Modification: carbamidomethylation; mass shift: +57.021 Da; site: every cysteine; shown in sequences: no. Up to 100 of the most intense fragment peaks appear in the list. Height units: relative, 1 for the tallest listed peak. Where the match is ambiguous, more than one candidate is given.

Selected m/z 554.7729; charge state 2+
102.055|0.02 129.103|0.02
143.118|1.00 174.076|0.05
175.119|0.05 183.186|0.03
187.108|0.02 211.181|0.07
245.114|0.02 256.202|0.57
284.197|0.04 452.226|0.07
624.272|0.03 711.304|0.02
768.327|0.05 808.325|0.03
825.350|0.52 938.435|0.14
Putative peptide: none found
Precursor neutral mass: 1107.531 Da

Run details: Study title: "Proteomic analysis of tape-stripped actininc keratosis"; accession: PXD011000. Material from Homo sapiens was analysed. Recorded for this sample: material: skin stratum corneum (tape strip); clinical group: actinic keratosis lesion. Digested with trypsin. Acquisition details: instrument Q Exactive, fragmentation HCD.